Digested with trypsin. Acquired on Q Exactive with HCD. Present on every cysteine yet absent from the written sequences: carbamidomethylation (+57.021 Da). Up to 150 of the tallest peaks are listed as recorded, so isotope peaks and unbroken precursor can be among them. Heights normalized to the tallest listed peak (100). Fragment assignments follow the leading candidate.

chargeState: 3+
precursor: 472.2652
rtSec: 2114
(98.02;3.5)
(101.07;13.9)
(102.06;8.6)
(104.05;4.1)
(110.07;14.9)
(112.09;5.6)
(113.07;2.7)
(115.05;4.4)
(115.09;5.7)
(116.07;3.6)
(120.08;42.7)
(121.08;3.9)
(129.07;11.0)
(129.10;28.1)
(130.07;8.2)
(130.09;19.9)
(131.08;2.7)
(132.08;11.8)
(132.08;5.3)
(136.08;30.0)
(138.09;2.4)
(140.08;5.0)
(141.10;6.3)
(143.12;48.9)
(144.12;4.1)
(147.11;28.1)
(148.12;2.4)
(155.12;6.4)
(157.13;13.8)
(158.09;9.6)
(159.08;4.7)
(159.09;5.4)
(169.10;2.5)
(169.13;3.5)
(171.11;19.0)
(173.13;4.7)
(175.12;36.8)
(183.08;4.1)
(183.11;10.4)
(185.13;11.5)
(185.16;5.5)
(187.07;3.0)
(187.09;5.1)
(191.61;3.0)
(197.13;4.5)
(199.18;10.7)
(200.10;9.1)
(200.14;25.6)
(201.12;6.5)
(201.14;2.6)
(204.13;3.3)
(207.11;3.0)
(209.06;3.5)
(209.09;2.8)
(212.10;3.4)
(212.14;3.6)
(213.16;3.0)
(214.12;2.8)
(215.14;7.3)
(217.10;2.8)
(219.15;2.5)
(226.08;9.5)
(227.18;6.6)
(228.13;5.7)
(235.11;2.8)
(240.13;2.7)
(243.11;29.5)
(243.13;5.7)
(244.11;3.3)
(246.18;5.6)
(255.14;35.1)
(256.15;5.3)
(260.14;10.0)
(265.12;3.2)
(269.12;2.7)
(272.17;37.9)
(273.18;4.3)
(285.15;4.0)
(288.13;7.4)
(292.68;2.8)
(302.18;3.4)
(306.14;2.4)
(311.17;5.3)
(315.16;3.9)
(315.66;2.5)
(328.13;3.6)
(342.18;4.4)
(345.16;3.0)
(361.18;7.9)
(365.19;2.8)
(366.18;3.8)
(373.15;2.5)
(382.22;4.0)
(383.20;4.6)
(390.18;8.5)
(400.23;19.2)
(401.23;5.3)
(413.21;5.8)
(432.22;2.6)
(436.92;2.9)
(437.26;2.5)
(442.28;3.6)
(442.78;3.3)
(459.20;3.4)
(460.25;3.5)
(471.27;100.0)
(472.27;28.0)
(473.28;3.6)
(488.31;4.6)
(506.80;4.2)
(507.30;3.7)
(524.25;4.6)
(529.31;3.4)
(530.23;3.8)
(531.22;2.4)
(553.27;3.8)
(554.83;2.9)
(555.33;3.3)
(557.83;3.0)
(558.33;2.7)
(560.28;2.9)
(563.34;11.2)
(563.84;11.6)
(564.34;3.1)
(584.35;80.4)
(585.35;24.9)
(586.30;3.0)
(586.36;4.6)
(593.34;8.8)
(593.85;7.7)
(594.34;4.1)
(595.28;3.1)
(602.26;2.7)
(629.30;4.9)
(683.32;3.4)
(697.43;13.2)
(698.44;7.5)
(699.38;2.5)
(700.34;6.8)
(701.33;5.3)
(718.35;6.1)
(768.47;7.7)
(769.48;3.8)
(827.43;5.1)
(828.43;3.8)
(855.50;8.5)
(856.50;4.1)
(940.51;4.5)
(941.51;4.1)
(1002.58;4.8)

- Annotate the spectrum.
  175.12 -> y1, 272.17 -> y2, 400.23 -> y3, 584.35 -> y5, 292.68 -> y5(2+), 697.43 -> y6, 768.47 -> y7, 855.50 -> y8, 1002.58 -> y9, 171.11 -> b2, 285.15 -> b3, 413.21 -> b4, 560.28 -> b5, 718.35 -> b7, 158.09 -> y1-NH3, 255.14 -> y2-NH3, 382.22 -> y3-H2O, 383.20 -> y3-NH3, 629.30 -> b6-H2O, 700.34 -> b7-H2O, 701.33 -> b7-NH3, 143.12 -> a2, 131.08 -> int(SA-CO), 157.13 -> int(AI-CO), 159.08 -> int(SA), 185.13 -> int(AI), 199.18 -> int(IL-CO), 200.10 -> int(AQ), 207.11 -> int(FS-CO), 214.12 -> int(VN), 217.10 -> int(FS-H2O), 227.18 -> int(IL), 235.11 -> int(FS), 243.11 -> int(NQ), 288.13 -> int(FSA-H2O), 306.14 -> int(FSA), 342.18 -> int(VNQ), 390.18 -> int(NQF), 101.07 -> Imm-Q, 112.09 -> Imm-R-NH3, 120.08 -> Imm-F, 121.08 -> Imm-F isotope, 144.12 -> a2 isotope, 244.11 -> int(NQ) isotope, 256.15 -> y2-NH3 isotope, 273.18 -> y2 isotope, 401.23 -> y3 isotope, 585.35 -> y5 isotope, 586.36 -> y5 2nd isotope, 698.44 -> y6 isotope, 769.48 -> y7 isotope, 856.50 -> y8 isotope

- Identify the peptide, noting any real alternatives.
  AVNQFSAILAQPR (prob. 0.99)

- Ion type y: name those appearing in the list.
  y1, y2, y3, y5, y6, y7, y8 and y9.

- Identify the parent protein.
  Thiamine-phosphate synthase (thiE, B6EGV2), residues 197 to 209.